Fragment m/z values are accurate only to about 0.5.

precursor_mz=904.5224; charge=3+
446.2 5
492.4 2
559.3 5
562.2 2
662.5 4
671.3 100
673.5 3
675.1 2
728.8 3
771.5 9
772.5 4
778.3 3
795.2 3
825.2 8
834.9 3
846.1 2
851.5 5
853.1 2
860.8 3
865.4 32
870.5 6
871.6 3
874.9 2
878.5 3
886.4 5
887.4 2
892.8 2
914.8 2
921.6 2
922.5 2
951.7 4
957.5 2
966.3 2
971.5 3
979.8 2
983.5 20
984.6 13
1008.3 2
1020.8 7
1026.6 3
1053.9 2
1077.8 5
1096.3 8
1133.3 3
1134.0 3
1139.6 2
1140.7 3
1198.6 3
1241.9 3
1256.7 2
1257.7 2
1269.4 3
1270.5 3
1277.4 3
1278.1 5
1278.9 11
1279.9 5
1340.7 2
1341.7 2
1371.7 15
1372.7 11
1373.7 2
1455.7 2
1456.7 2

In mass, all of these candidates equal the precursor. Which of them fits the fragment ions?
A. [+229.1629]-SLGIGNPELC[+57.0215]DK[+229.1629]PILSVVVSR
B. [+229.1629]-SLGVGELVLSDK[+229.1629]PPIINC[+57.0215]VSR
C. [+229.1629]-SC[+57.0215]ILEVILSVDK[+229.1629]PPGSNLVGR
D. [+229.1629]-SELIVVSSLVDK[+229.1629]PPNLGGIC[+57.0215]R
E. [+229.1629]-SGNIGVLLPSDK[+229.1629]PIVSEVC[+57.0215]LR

Selected: D, [+229.1629]-SELIVVSSLVDK[+229.1629]PPNLGGIC[+57.0215]R. Ion matches (b and y): 8 for A, 5 for B, 6 for C, 25 for D and 7 for E.

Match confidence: 0.99
Marked peaks: y(5) 562.2; y(8) 886.4; y(9) 983.5; y(10) 1340.7; y(10)²⁺ 671.3; y(11) 1455.7; b(2) 446.2; b(3) 559.3; b(5) 771.5; b(6) 870.5; b(7) 957.5; b(10) 1256.7; b(11) 1371.7; b(12)²⁺ 865.4; b(20)²⁺ 1269.4; b(8)-H2O 1026.6; b(9)-H2O 1139.6; b(5) iso1 772.5; b(6) iso1 871.6; y(8) iso1 887.4; y(9) iso1 984.6; b(10) iso1 1257.7; y(10) iso1 1341.7; b(11) iso1 1372.7; y(11) iso1 1456.7